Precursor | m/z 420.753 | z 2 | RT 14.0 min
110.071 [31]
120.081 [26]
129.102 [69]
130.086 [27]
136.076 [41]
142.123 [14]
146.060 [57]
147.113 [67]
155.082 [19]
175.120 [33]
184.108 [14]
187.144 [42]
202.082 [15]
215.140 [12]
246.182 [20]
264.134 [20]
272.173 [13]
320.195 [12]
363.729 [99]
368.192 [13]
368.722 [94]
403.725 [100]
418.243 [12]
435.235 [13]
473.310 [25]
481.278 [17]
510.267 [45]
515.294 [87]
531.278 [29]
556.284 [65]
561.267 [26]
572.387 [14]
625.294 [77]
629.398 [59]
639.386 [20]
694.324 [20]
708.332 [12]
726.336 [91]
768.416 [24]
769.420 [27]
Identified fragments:
* 147.113 = y1 +K
* 246.182 = y2 +V
* 473.310 = y4 +NI
* 629.398 = y6 +GV
* 363.729 = y7(2+) +P
* 368.192 = b4
* 129.102 = y1-18
* 130.086 = y1-17
* 184.108 = a2
* 481.278 = internal-PGVNI
Putative peptide: NPGVNIVK [confident, 99%]
Molecular formula: C37H65N11O11
Calculated monoisotopic mass: 839.4865 Da
Intensity explained: 27%
Bond coverage: 5 of 7
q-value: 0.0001
Protein's organism: Methanococcus maripaludis
Order not fixed by the main ion series: G3-V4, N5-I6

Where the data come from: Species listed for the study: Nitratidesulfovibrio vulgaris str. Hildenborough and Methanococcus maripaludis S2. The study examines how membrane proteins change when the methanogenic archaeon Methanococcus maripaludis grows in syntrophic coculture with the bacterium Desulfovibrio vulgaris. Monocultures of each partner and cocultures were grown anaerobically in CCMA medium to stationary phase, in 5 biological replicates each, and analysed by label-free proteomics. Proteins were digested with trypsin. Acquired on Orbitrap Exploris 480 with HCD.